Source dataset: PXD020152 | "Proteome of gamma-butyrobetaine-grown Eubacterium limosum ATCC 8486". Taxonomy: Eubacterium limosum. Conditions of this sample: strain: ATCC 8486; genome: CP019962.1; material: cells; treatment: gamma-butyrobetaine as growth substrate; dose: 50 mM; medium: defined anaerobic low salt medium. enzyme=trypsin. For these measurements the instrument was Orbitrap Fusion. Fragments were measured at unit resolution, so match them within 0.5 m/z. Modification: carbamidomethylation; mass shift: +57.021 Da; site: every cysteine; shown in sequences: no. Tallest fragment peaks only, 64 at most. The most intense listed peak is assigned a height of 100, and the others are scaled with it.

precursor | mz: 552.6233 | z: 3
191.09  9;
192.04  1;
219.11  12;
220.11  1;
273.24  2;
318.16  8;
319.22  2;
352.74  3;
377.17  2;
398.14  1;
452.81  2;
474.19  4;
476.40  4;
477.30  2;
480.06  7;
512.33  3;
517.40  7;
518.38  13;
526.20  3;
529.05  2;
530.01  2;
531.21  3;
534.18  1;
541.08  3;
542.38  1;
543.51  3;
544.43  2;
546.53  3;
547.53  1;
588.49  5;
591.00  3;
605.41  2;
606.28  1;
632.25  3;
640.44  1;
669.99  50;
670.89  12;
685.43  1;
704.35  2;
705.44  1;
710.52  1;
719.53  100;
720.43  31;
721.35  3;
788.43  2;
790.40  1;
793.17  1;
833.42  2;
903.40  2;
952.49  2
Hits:
1) AFVYDKVEVEVTEK (confidence 99%)
Mods: none
Chemical formula: C76H118N16O25
Calculated mass: 1654.8454 Da
Error: +1.6 ppm
Share of listed intensity explained: 66%
Marked peaks: a2 (191.09); b2 (219.11); b3 (318.16); y6²⁺ (352.74); y4 (476.40); y12³⁺ (480.06); b9-H2O²⁺ (517.40); b9²⁺ (526.20); y13³⁺ (529.05); y10²⁺ (588.49); b10²⁺ (591.00); y5 (605.41); y11²⁺ (669.99); y6 (704.35); y6 13C (705.44); y12²⁺ (719.53)